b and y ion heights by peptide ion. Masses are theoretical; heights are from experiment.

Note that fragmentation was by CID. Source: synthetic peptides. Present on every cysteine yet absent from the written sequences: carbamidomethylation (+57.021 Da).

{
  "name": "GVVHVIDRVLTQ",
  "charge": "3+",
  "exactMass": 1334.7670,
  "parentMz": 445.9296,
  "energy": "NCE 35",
  "peaks": [
  {"mass_to_charge": 147.076, "y": 129, "ion": "y1"},
  {"mass_to_charge": 157.097, "y": 41, "ion": "b2"},
  {"mass_to_charge": 197.116, "y": 2, "ion": "b4++"},
  {"mass_to_charge": 246.650, "y": 1, "ion": "b5++"},
  {"mass_to_charge": 248.124, "y": 355, "ion": "y2"},
  {"mass_to_charge": 256.166, "y": 5, "ion": "b3"},
  {"mass_to_charge": 303.192, "y": 36, "ion": "b6++"},
  {"mass_to_charge": 361.208, "y": 38, "ion": "y3"},
  {"mass_to_charge": 366.206, "y": 4, "ion": "y6++"},
  {"mass_to_charge": 393.224, "y": 14, "ion": "b4"},
  {"mass_to_charge": 422.748, "y": 7, "ion": "y7++"},
  {"mass_to_charge": 438.756, "y": 36, "ion": "b8++"},
  {"mass_to_charge": 460.277, "y": 8, "ion": "y4"},
  {"mass_to_charge": 472.282, "y": 2, "ion": "y8++"},
  {"mass_to_charge": 488.290, "y": 190, "ion": "b9++"},
  {"mass_to_charge": 492.293, "y": 13, "ion": "b5"},
  {"mass_to_charge": 540.812, "y": 16, "ion": "y9++"},
  {"mass_to_charge": 544.832, "y": 999, "ion": "b10++"},
  {"mass_to_charge": 590.346, "y": 362, "ion": "y10++"},
  {"mass_to_charge": 595.356, "y": 864, "ion": "b11++"},
  {"mass_to_charge": 605.377, "y": 8, "ion": "b6"},
  {"mass_to_charge": 616.378, "y": 7, "ion": "y5"},
  {"mass_to_charge": 720.404, "y": 9, "ion": "b7"},
  {"mass_to_charge": 731.405, "y": 48, "ion": "y6"},
  {"mass_to_charge": 844.489, "y": 3, "ion": "y7"},
  {"mass_to_charge": 876.505, "y": 1, "ion": "b8"},
  {"mass_to_charge": 943.557, "y": 3, "ion": "y8"},
  {"mass_to_charge": 975.573, "y": 2, "ion": "b9"},
  {"mass_to_charge": 1088.657, "y": 1, "ion": "b10"}
]
}

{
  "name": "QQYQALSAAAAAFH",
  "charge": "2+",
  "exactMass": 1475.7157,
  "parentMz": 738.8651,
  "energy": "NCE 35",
  "peaks": [
  {"mass_to_charge": 257.124, "y": 62, "ion": "b2"},
  {"mass_to_charge": 303.145, "y": 214, "ion": "y2"},
  {"mass_to_charge": 373.185, "y": 4, "ion": "y8++"},
  {"mass_to_charge": 374.182, "y": 324, "ion": "y3"},
  {"mass_to_charge": 420.188, "y": 83, "ion": "b3"},
  {"mass_to_charge": 445.219, "y": 350, "ion": "y4"},
  {"mass_to_charge": 465.246, "y": 3, "ion": "y10++"},
  {"mass_to_charge": 516.257, "y": 514, "ion": "y5"},
  {"mass_to_charge": 529.275, "y": 31, "ion": "y11++"},
  {"mass_to_charge": 548.246, "y": 39, "ion": "b4"},
  {"mass_to_charge": 587.294, "y": 581, "ion": "y6"},
  {"mass_to_charge": 610.807, "y": 153, "ion": "y12++"},
  {"mass_to_charge": 619.283, "y": 65, "ion": "b5"},
  {"mass_to_charge": 658.331, "y": 548, "ion": "y7"},
  {"mass_to_charge": 674.836, "y": 24, "ion": "y13++"},
  {"mass_to_charge": 745.363, "y": 999, "ion": "y8"},
  {"mass_to_charge": 819.400, "y": 61, "ion": "b7"},
  {"mass_to_charge": 858.447, "y": 773, "ion": "y9"},
  {"mass_to_charge": 890.437, "y": 60, "ion": "b8"},
  {"mass_to_charge": 929.484, "y": 707, "ion": "y10"},
  {"mass_to_charge": 961.474, "y": 76, "ion": "b9"},
  {"mass_to_charge": 1032.511, "y": 88, "ion": "b10"},
  {"mass_to_charge": 1057.542, "y": 210, "ion": "y11"},
  {"mass_to_charge": 1103.548, "y": 94, "ion": "b11"},
  {"mass_to_charge": 1174.585, "y": 53, "ion": "b12"},
  {"mass_to_charge": 1220.606, "y": 371, "ion": "y12"},
  {"mass_to_charge": 1321.654, "y": 48, "ion": "b13"},
  {"mass_to_charge": 1348.664, "y": 3, "ion": "y13"}
]
}

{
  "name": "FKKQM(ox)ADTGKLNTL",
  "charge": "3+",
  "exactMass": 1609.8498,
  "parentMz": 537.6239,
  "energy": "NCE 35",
  "peaks": [
  {"mass_to_charge": 233.150, "y": 78, "ion": "y2"},
  {"mass_to_charge": 276.171, "y": 134, "ion": "b2"},
  {"mass_to_charge": 323.200, "y": 4, "ion": "y6++"},
  {"mass_to_charge": 340.183, "y": 24, "ion": "b5++"},
  {"mass_to_charge": 347.193, "y": 14, "ion": "y3"},
  {"mass_to_charge": 373.724, "y": 23, "ion": "y7++"},
  {"mass_to_charge": 375.702, "y": 114, "ion": "b6++"},
  {"mass_to_charge": 404.266, "y": 28, "ion": "b3"},
  {"mass_to_charge": 433.215, "y": 798, "ion": "b7++"},
  {"mass_to_charge": 460.277, "y": 93, "ion": "y4"},
  {"mass_to_charge": 466.756, "y": 147, "ion": "y9++"},
  {"mass_to_charge": 483.739, "y": 125, "ion": "b8++"},
  {"mass_to_charge": 512.250, "y": 47, "ion": "b9++"},
  {"mass_to_charge": 540.274, "y": 2, "ion": "y10++"},
  {"mass_to_charge": 576.298, "y": 108, "ion": "b10++"},
  {"mass_to_charge": 588.372, "y": 33, "ion": "y5"},
  {"mass_to_charge": 604.303, "y": 43, "ion": "y11++"},
  {"mass_to_charge": 632.840, "y": 121, "ion": "b11++"},
  {"mass_to_charge": 645.393, "y": 285, "ion": "y6"},
  {"mass_to_charge": 668.350, "y": 999, "ion": "y12++"},
  {"mass_to_charge": 679.360, "y": 23, "ion": "b5"},
  {"mass_to_charge": 689.861, "y": 456, "ion": "b12++"},
  {"mass_to_charge": 732.398, "y": 282, "ion": "y13++"},
  {"mass_to_charge": 740.385, "y": 236, "ion": "b13++"},
  {"mass_to_charge": 746.441, "y": 501, "ion": "y7"},
  {"mass_to_charge": 750.397, "y": 30, "ion": "b6"},
  {"mass_to_charge": 861.468, "y": 178, "ion": "y8"},
  {"mass_to_charge": 865.424, "y": 52, "ion": "b7"},
  {"mass_to_charge": 932.505, "y": 43, "ion": "y9"},
  {"mass_to_charge": 966.471, "y": 5, "ion": "b8"},
  {"mass_to_charge": 1023.493, "y": 6, "ion": "b9"},
  {"mass_to_charge": 1079.540, "y": 6, "ion": "y10"},
  {"mass_to_charge": 1151.588, "y": 4, "ion": "b10"},
  {"mass_to_charge": 1207.599, "y": 4, "ion": "y11"},
  {"mass_to_charge": 1264.672, "y": 1, "ion": "b11"}
]
}

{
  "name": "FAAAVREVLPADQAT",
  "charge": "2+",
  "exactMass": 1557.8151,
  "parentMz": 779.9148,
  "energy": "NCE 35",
  "peaks": [
  {"mass_to_charge": 290.150, "y": 2, "ion": "b3"},
  {"mass_to_charge": 319.161, "y": 6, "ion": "y3"},
  {"mass_to_charge": 361.187, "y": 3, "ion": "b4"},
  {"mass_to_charge": 373.203, "y": 1, "ion": "b7++"},
  {"mass_to_charge": 434.188, "y": 6, "ion": "y4"},
  {"mass_to_charge": 460.255, "y": 4, "ion": "b5"},
  {"mass_to_charge": 479.279, "y": 1, "ion": "b9++"},
  {"mass_to_charge": 505.225, "y": 2, "ion": "y5"},
  {"mass_to_charge": 527.806, "y": 1, "ion": "b10++"},
  {"mass_to_charge": 550.291, "y": 1, "ion": "y10++"},
  {"mass_to_charge": 563.324, "y": 2, "ion": "b11++"},
  {"mass_to_charge": 599.825, "y": 1, "ion": "y11++"},
  {"mass_to_charge": 602.278, "y": 748, "ion": "y6"},
  {"mass_to_charge": 616.357, "y": 15, "ion": "b6"},
  {"mass_to_charge": 620.838, "y": 5, "ion": "b12++"},
  {"mass_to_charge": 635.344, "y": 7, "ion": "y12++"},
  {"mass_to_charge": 670.862, "y": 24, "ion": "y13++"},
  {"mass_to_charge": 684.867, "y": 64, "ion": "b13++"},
  {"mass_to_charge": 706.381, "y": 16, "ion": "y14++"},
  {"mass_to_charge": 715.362, "y": 154, "ion": "y7"},
  {"mass_to_charge": 720.386, "y": 290, "ion": "b14++"},
  {"mass_to_charge": 745.399, "y": 10, "ion": "b7"},
  {"mass_to_charge": 814.430, "y": 5, "ion": "y8"},
  {"mass_to_charge": 844.468, "y": 200, "ion": "b8"},
  {"mass_to_charge": 943.473, "y": 10, "ion": "y9"},
  {"mass_to_charge": 957.552, "y": 999, "ion": "b9"},
  {"mass_to_charge": 1054.604, "y": 10, "ion": "b10"},
  {"mass_to_charge": 1099.574, "y": 15, "ion": "y10"},
  {"mass_to_charge": 1125.641, "y": 26, "ion": "b11"},
  {"mass_to_charge": 1198.643, "y": 6, "ion": "y11"},
  {"mass_to_charge": 1240.668, "y": 27, "ion": "b12"},
  {"mass_to_charge": 1269.680, "y": 3, "ion": "y12"},
  {"mass_to_charge": 1340.717, "y": 1, "ion": "y13"},
  {"mass_to_charge": 1368.727, "y": 4, "ion": "b13"},
  {"mass_to_charge": 1439.764, "y": 1, "ion": "b14"}
]
}

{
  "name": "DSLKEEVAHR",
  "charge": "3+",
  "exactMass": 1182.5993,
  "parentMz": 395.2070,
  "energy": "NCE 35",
  "peaks": [
  {"mass_to_charge": 156.593, "y": 78, "ion": "y2++"},
  {"mass_to_charge": 175.119, "y": 189, "ion": "y1"},
  {"mass_to_charge": 192.111, "y": 126, "ion": "y3++"},
  {"mass_to_charge": 203.066, "y": 67, "ion": "b2"},
  {"mass_to_charge": 241.645, "y": 151, "ion": "y4++"},
  {"mass_to_charge": 287.148, "y": 5, "ion": "b5++"},
  {"mass_to_charge": 306.167, "y": 30, "ion": "y5++"},
  {"mass_to_charge": 312.178, "y": 292, "ion": "y2"},
  {"mass_to_charge": 316.150, "y": 8, "ion": "b3"},
  {"mass_to_charge": 351.669, "y": 57, "ion": "b6++"},
  {"mass_to_charge": 370.688, "y": 52, "ion": "y6++"},
  {"mass_to_charge": 383.215, "y": 999, "ion": "y3"},
  {"mass_to_charge": 401.203, "y": 10, "ion": "b7++"},
  {"mass_to_charge": 434.735, "y": 290, "ion": "y7++"},
  {"mass_to_charge": 436.722, "y": 13, "ion": "b8++"},
  {"mass_to_charge": 444.245, "y": 14, "ion": "b4"},
  {"mass_to_charge": 482.283, "y": 154, "ion": "y4"},
  {"mass_to_charge": 491.277, "y": 409, "ion": "y8++"},
  {"mass_to_charge": 505.251, "y": 29, "ion": "b9++"},
  {"mass_to_charge": 534.793, "y": 118, "ion": "y9++"},
  {"mass_to_charge": 573.288, "y": 37, "ion": "b5"},
  {"mass_to_charge": 611.326, "y": 26, "ion": "y5"},
  {"mass_to_charge": 702.330, "y": 261, "ion": "b6"},
  {"mass_to_charge": 740.369, "y": 50, "ion": "y6"},
  {"mass_to_charge": 801.399, "y": 72, "ion": "b7"},
  {"mass_to_charge": 868.464, "y": 1, "ion": "y7"},
  {"mass_to_charge": 872.436, "y": 10, "ion": "b8"}
]
}

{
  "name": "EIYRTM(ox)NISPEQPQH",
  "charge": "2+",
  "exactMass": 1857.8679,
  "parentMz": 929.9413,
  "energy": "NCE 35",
  "peaks": [
  {"mass_to_charge": 284.135, "y": 14, "ion": "y2"},
  {"mass_to_charge": 381.188, "y": 637, "ion": "y3"},
  {"mass_to_charge": 406.197, "y": 5, "ion": "b3"},
  {"mass_to_charge": 462.716, "y": 4, "ion": "b7++"},
  {"mass_to_charge": 468.233, "y": 2, "ion": "y8++"},
  {"mass_to_charge": 509.247, "y": 75, "ion": "y4"},
  {"mass_to_charge": 519.258, "y": 1, "ion": "b8++"},
  {"mass_to_charge": 525.254, "y": 6, "ion": "y9++"},
  {"mass_to_charge": 562.298, "y": 75, "ion": "b4"},
  {"mass_to_charge": 598.772, "y": 17, "ion": "y10++"},
  {"mass_to_charge": 611.300, "y": 2, "ion": "b10++"},
  {"mass_to_charge": 638.289, "y": 36, "ion": "y5"},
  {"mass_to_charge": 649.296, "y": 20, "ion": "y11++"},
  {"mass_to_charge": 663.346, "y": 32, "ion": "b5"},
  {"mass_to_charge": 675.822, "y": 2, "ion": "b11++"},
  {"mass_to_charge": 727.346, "y": 48, "ion": "y12++"},
  {"mass_to_charge": 735.342, "y": 879, "ion": "y6"},
  {"mass_to_charge": 739.851, "y": 9, "ion": "b12++"},
  {"mass_to_charge": 788.377, "y": 18, "ion": "b13++"},
  {"mass_to_charge": 808.878, "y": 108, "ion": "y13++"},
  {"mass_to_charge": 810.381, "y": 67, "ion": "b6"},
  {"mass_to_charge": 822.374, "y": 707, "ion": "y7"},
  {"mass_to_charge": 852.406, "y": 35, "ion": "b14++"},
  {"mass_to_charge": 924.424, "y": 9, "ion": "b7"},
  {"mass_to_charge": 935.458, "y": 5, "ion": "y8"},
  {"mass_to_charge": 1037.508, "y": 670, "ion": "b8"},
  {"mass_to_charge": 1049.501, "y": 74, "ion": "y9"},
  {"mass_to_charge": 1124.541, "y": 778, "ion": "b9"},
  {"mass_to_charge": 1196.536, "y": 24, "ion": "y10"},
  {"mass_to_charge": 1221.593, "y": 20, "ion": "b10"},
  {"mass_to_charge": 1297.584, "y": 41, "ion": "y11"},
  {"mass_to_charge": 1350.636, "y": 359, "ion": "b11"},
  {"mass_to_charge": 1478.694, "y": 999, "ion": "b12"},
  {"mass_to_charge": 1575.747, "y": 7, "ion": "b13"},
  {"mass_to_charge": 1703.806, "y": 207, "ion": "b14"}
]
}

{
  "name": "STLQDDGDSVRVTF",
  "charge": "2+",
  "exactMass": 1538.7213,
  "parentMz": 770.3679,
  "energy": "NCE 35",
  "peaks": [
  {"mass_to_charge": 267.134, "y": 148, "ion": "y2"},
  {"mass_to_charge": 302.171, "y": 16, "ion": "b3"},
  {"mass_to_charge": 366.202, "y": 63, "ion": "y3"},
  {"mass_to_charge": 412.219, "y": 25, "ion": "y7++"},
  {"mass_to_charge": 430.230, "y": 66, "ion": "b4"},
  {"mass_to_charge": 522.303, "y": 999, "ion": "y4"},
  {"mass_to_charge": 545.257, "y": 107, "ion": "b5"},
  {"mass_to_charge": 587.770, "y": 178, "ion": "b11++"},
  {"mass_to_charge": 619.786, "y": 183, "ion": "y11++"},
  {"mass_to_charge": 621.372, "y": 175, "ion": "y5"},
  {"mass_to_charge": 637.305, "y": 275, "ion": "b12++"},
  {"mass_to_charge": 660.284, "y": 179, "ion": "b6"},
  {"mass_to_charge": 676.328, "y": 593, "ion": "y12++"},
  {"mass_to_charge": 687.828, "y": 747, "ion": "b13++"},
  {"mass_to_charge": 708.404, "y": 274, "ion": "y6"},
  {"mass_to_charge": 717.305, "y": 42, "ion": "b7"},
  {"mass_to_charge": 726.852, "y": 24, "ion": "y13++"},
  {"mass_to_charge": 823.431, "y": 78, "ion": "y7"},
  {"mass_to_charge": 832.332, "y": 168, "ion": "b8"},
  {"mass_to_charge": 880.452, "y": 289, "ion": "y8"},
  {"mass_to_charge": 919.364, "y": 76, "ion": "b9"},
  {"mass_to_charge": 995.479, "y": 261, "ion": "y9"},
  {"mass_to_charge": 1018.432, "y": 326, "ion": "b10"},
  {"mass_to_charge": 1110.506, "y": 471, "ion": "y10"},
  {"mass_to_charge": 1174.533, "y": 358, "ion": "b11"},
  {"mass_to_charge": 1238.565, "y": 145, "ion": "y11"},
  {"mass_to_charge": 1273.602, "y": 522, "ion": "b12"},
  {"mass_to_charge": 1351.649, "y": 28, "ion": "y12"},
  {"mass_to_charge": 1374.650, "y": 15, "ion": "b13"}
]
}

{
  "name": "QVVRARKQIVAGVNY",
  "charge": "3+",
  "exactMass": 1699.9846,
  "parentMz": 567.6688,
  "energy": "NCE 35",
  "peaks": [
  {"mass_to_charge": 182.081, "y": 36, "ion": "y1"},
  {"mass_to_charge": 228.134, "y": 2, "ion": "b2"},
  {"mass_to_charge": 242.156, "y": 1, "ion": "b4++"},
  {"mass_to_charge": 296.124, "y": 66, "ion": "y2"},
  {"mass_to_charge": 327.203, "y": 1, "ion": "b3"},
  {"mass_to_charge": 355.725, "y": 2, "ion": "b6++"},
  {"mass_to_charge": 395.193, "y": 4, "ion": "y3"},
  {"mass_to_charge": 419.772, "y": 3, "ion": "b7++"},
  {"mass_to_charge": 452.214, "y": 3, "ion": "y4"},
  {"mass_to_charge": 483.304, "y": 8, "ion": "b4"},
  {"mass_to_charge": 496.282, "y": 50, "ion": "y9++"},
  {"mass_to_charge": 523.251, "y": 35, "ion": "y5"},
  {"mass_to_charge": 540.343, "y": 21, "ion": "b9++"},
  {"mass_to_charge": 554.341, "y": 4, "ion": "b5"},
  {"mass_to_charge": 589.878, "y": 50, "ion": "b10++"},
  {"mass_to_charge": 609.851, "y": 2, "ion": "y11++"},
  {"mass_to_charge": 622.320, "y": 7, "ion": "y6"},
  {"mass_to_charge": 625.396, "y": 49, "ion": "b11++"},
  {"mass_to_charge": 653.907, "y": 47, "ion": "b12++"},
  {"mass_to_charge": 703.441, "y": 411, "ion": "b13++"},
  {"mass_to_charge": 710.442, "y": 3, "ion": "b6"},
  {"mass_to_charge": 735.404, "y": 5, "ion": "y7"},
  {"mass_to_charge": 760.463, "y": 999, "ion": "b14++"},
  {"mass_to_charge": 838.537, "y": 1, "ion": "b7"},
  {"mass_to_charge": 863.462, "y": 1, "ion": "y8"},
  {"mass_to_charge": 966.596, "y": 2, "ion": "b8"},
  {"mass_to_charge": 1147.658, "y": 1, "ion": "y10"}
]
}

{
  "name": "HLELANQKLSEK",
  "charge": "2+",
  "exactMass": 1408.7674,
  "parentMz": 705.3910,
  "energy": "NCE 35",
  "peaks": [
  {"mass_to_charge": 251.150, "y": 485, "ion": "b2"},
  {"mass_to_charge": 276.155, "y": 25, "ion": "y2"},
  {"mass_to_charge": 339.682, "y": 10, "ion": "b6++"},
  {"mass_to_charge": 363.187, "y": 289, "ion": "y3"},
  {"mass_to_charge": 380.193, "y": 143, "ion": "b3"},
  {"mass_to_charge": 403.711, "y": 9, "ion": "b7++"},
  {"mass_to_charge": 423.738, "y": 13, "ion": "y7++"},
  {"mass_to_charge": 459.256, "y": 23, "ion": "y8++"},
  {"mass_to_charge": 476.271, "y": 139, "ion": "y4"},
  {"mass_to_charge": 493.277, "y": 185, "ion": "b4"},
  {"mass_to_charge": 515.798, "y": 75, "ion": "y9++"},
  {"mass_to_charge": 524.301, "y": 64, "ion": "b9++"},
  {"mass_to_charge": 564.314, "y": 201, "ion": "b5"},
  {"mass_to_charge": 567.817, "y": 37, "ion": "b10++"},
  {"mass_to_charge": 580.320, "y": 38, "ion": "y10++"},
  {"mass_to_charge": 604.366, "y": 100, "ion": "y5"},
  {"mass_to_charge": 632.338, "y": 490, "ion": "b11++"},
  {"mass_to_charge": 636.862, "y": 384, "ion": "y11++"},
  {"mass_to_charge": 678.357, "y": 122, "ion": "b6"},
  {"mass_to_charge": 732.425, "y": 75, "ion": "y6"},
  {"mass_to_charge": 806.416, "y": 160, "ion": "b7"},
  {"mass_to_charge": 846.468, "y": 279, "ion": "y7"},
  {"mass_to_charge": 917.505, "y": 387, "ion": "y8"},
  {"mass_to_charge": 934.510, "y": 136, "ion": "b8"},
  {"mass_to_charge": 1030.589, "y": 526, "ion": "y9"},
  {"mass_to_charge": 1047.595, "y": 105, "ion": "b9"},
  {"mass_to_charge": 1134.627, "y": 74, "ion": "b10"},
  {"mass_to_charge": 1159.632, "y": 999, "ion": "y10"},
  {"mass_to_charge": 1263.669, "y": 120, "ion": "b11"},
  {"mass_to_charge": 1272.716, "y": 115, "ion": "y11"}
]
}

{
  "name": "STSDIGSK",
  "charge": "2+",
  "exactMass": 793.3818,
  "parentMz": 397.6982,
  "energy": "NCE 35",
  "peaks": [
  {"mass_to_charge": 147.113, "y": 7, "ion": "y1"},
  {"mass_to_charge": 189.087, "y": 305, "ion": "b2"},
  {"mass_to_charge": 234.145, "y": 9, "ion": "y2"},
  {"mass_to_charge": 260.142, "y": 1, "ion": "y5++"},
  {"mass_to_charge": 276.119, "y": 5, "ion": "b3"},
  {"mass_to_charge": 291.166, "y": 45, "ion": "y3"},
  {"mass_to_charge": 303.658, "y": 7, "ion": "y6++"},
  {"mass_to_charge": 354.182, "y": 28, "ion": "y7++"},
  {"mass_to_charge": 391.146, "y": 10, "ion": "b4"},
  {"mass_to_charge": 404.250, "y": 41, "ion": "y4"},
  {"mass_to_charge": 504.230, "y": 20, "ion": "b5"},
  {"mass_to_charge": 519.277, "y": 55, "ion": "y5"},
  {"mass_to_charge": 561.251, "y": 5, "ion": "b6"},
  {"mass_to_charge": 606.309, "y": 999, "ion": "y6"},
  {"mass_to_charge": 648.284, "y": 7, "ion": "b7"},
  {"mass_to_charge": 707.357, "y": 16, "ion": "y7"}
]
}

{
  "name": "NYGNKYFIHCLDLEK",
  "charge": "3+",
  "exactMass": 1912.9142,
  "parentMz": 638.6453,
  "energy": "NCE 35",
  "peaks": [
  {"mass_to_charge": 195.123, "y": 2, "ion": "y3++"},
  {"mass_to_charge": 276.155, "y": 13, "ion": "y2"},
  {"mass_to_charge": 278.114, "y": 57, "ion": "b2"},
  {"mass_to_charge": 289.140, "y": 5, "ion": "b5++"},
  {"mass_to_charge": 309.179, "y": 5, "ion": "y5++"},
  {"mass_to_charge": 335.135, "y": 21, "ion": "b3"},
  {"mass_to_charge": 370.672, "y": 19, "ion": "b6++"},
  {"mass_to_charge": 389.194, "y": 114, "ion": "y6++"},
  {"mass_to_charge": 389.239, "y": 114, "ion": "y3"},
  {"mass_to_charge": 444.206, "y": 4, "ion": "b7++"},
  {"mass_to_charge": 449.178, "y": 14, "ion": "b4"},
  {"mass_to_charge": 457.724, "y": 208, "ion": "y7++"},
  {"mass_to_charge": 500.748, "y": 17, "ion": "b8++"},
  {"mass_to_charge": 504.266, "y": 36, "ion": "y4"},
  {"mass_to_charge": 514.266, "y": 58, "ion": "y8++"},
  {"mass_to_charge": 569.277, "y": 111, "ion": "b9++"},
  {"mass_to_charge": 577.273, "y": 17, "ion": "b5"},
  {"mass_to_charge": 587.800, "y": 43, "ion": "y9++"},
  {"mass_to_charge": 617.350, "y": 87, "ion": "y5"},
  {"mass_to_charge": 649.293, "y": 24, "ion": "b10++"},
  {"mass_to_charge": 669.332, "y": 122, "ion": "y10++"},
  {"mass_to_charge": 705.835, "y": 20, "ion": "b11++"},
  {"mass_to_charge": 733.379, "y": 50, "ion": "y11++"},
  {"mass_to_charge": 740.336, "y": 28, "ion": "b6"},
  {"mass_to_charge": 763.348, "y": 306, "ion": "b12++"},
  {"mass_to_charge": 777.381, "y": 200, "ion": "y6"},
  {"mass_to_charge": 790.401, "y": 82, "ion": "y12++"},
  {"mass_to_charge": 818.911, "y": 999, "ion": "y13++"},
  {"mass_to_charge": 819.890, "y": 335, "ion": "b13++"},
  {"mass_to_charge": 884.412, "y": 190, "ion": "b14++"},
  {"mass_to_charge": 887.405, "y": 57, "ion": "b7"},
  {"mass_to_charge": 900.443, "y": 123, "ion": "y14++"},
  {"mass_to_charge": 914.440, "y": 122, "ion": "y7"},
  {"mass_to_charge": 1000.489, "y": 105, "ion": "b8"},
  {"mass_to_charge": 1027.524, "y": 35, "ion": "y8"},
  {"mass_to_charge": 1137.548, "y": 6, "ion": "b9"},
  {"mass_to_charge": 1174.593, "y": 14, "ion": "y9"},
  {"mass_to_charge": 1297.578, "y": 1, "ion": "b10"},
  {"mass_to_charge": 1337.656, "y": 9, "ion": "y10"},
  {"mass_to_charge": 1525.689, "y": 1, "ion": "b12"}
]
}

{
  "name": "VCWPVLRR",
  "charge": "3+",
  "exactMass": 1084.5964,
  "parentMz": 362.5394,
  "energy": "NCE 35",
  "peaks": [
  {"mass_to_charge": 166.114, "y": 1, "ion": "y2++"},
  {"mass_to_charge": 175.119, "y": 21, "ion": "y1"},
  {"mass_to_charge": 222.656, "y": 2, "ion": "y3++"},
  {"mass_to_charge": 260.106, "y": 125, "ion": "b2"},
  {"mass_to_charge": 272.190, "y": 3, "ion": "y4++"},
  {"mass_to_charge": 320.716, "y": 44, "ion": "y5++"},
  {"mass_to_charge": 331.220, "y": 2, "ion": "y2"},
  {"mass_to_charge": 413.756, "y": 999, "ion": "y6++"},
  {"mass_to_charge": 444.304, "y": 3, "ion": "y3"},
  {"mass_to_charge": 446.186, "y": 4, "ion": "b3"},
  {"mass_to_charge": 456.250, "y": 3, "ion": "b7++"},
  {"mass_to_charge": 493.771, "y": 350, "ion": "y7++"},
  {"mass_to_charge": 543.238, "y": 3, "ion": "b4"},
  {"mass_to_charge": 543.373, "y": 3, "ion": "y4"},
  {"mass_to_charge": 640.425, "y": 1, "ion": "y5"},
  {"mass_to_charge": 642.307, "y": 1, "ion": "b5"},
  {"mass_to_charge": 755.391, "y": 1, "ion": "b6"},
  {"mass_to_charge": 826.505, "y": 1, "ion": "y6"}
]
}

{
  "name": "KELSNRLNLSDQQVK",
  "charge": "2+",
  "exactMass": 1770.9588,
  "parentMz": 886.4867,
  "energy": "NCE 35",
  "peaks": [
  {"mass_to_charge": 258.145, "y": 5, "ion": "b2"},
  {"mass_to_charge": 371.229, "y": 11, "ion": "b3"},
  {"mass_to_charge": 374.240, "y": 24, "ion": "y3"},
  {"mass_to_charge": 409.224, "y": 6, "ion": "y7++"},
  {"mass_to_charge": 421.248, "y": 1, "ion": "b7++"},
  {"mass_to_charge": 458.261, "y": 6, "ion": "b4"},
  {"mass_to_charge": 466.246, "y": 13, "ion": "y8++"},
  {"mass_to_charge": 478.270, "y": 7, "ion": "b8++"},
  {"mass_to_charge": 502.298, "y": 309, "ion": "y4"},
  {"mass_to_charge": 534.812, "y": 12, "ion": "b9++"},
  {"mass_to_charge": 572.304, "y": 23, "ion": "b5"},
  {"mass_to_charge": 578.328, "y": 5, "ion": "b10++"},
  {"mass_to_charge": 600.838, "y": 1, "ion": "y10++"},
  {"mass_to_charge": 617.325, "y": 69, "ion": "y5"},
  {"mass_to_charge": 635.841, "y": 61, "ion": "b11++"},
  {"mass_to_charge": 657.860, "y": 8, "ion": "y11++"},
  {"mass_to_charge": 699.870, "y": 73, "ion": "b12++"},
  {"mass_to_charge": 701.376, "y": 45, "ion": "y12++"},
  {"mass_to_charge": 704.357, "y": 169, "ion": "y6"},
  {"mass_to_charge": 728.405, "y": 80, "ion": "b6"},
  {"mass_to_charge": 757.918, "y": 534, "ion": "y13++"},
  {"mass_to_charge": 763.900, "y": 419, "ion": "b13++"},
  {"mass_to_charge": 813.434, "y": 799, "ion": "b14++"},
  {"mass_to_charge": 817.441, "y": 76, "ion": "y7"},
  {"mass_to_charge": 822.439, "y": 438, "ion": "y14++"},
  {"mass_to_charge": 841.489, "y": 111, "ion": "b7"},
  {"mass_to_charge": 931.484, "y": 66, "ion": "y8"},
  {"mass_to_charge": 955.532, "y": 115, "ion": "b8"},
  {"mass_to_charge": 1044.568, "y": 53, "ion": "y9"},
  {"mass_to_charge": 1068.616, "y": 196, "ion": "b9"},
  {"mass_to_charge": 1155.648, "y": 63, "ion": "b10"},
  {"mass_to_charge": 1200.670, "y": 26, "ion": "y10"},
  {"mass_to_charge": 1270.675, "y": 999, "ion": "b11"},
  {"mass_to_charge": 1314.712, "y": 21, "ion": "y11"},
  {"mass_to_charge": 1398.734, "y": 115, "ion": "b12"},
  {"mass_to_charge": 1401.745, "y": 28, "ion": "y12"},
  {"mass_to_charge": 1514.828, "y": 24, "ion": "y13"},
  {"mass_to_charge": 1526.792, "y": 56, "ion": "b13"},
  {"mass_to_charge": 1625.861, "y": 23, "ion": "b14"},
  {"mass_to_charge": 1643.871, "y": 13, "ion": "y14"}
]
}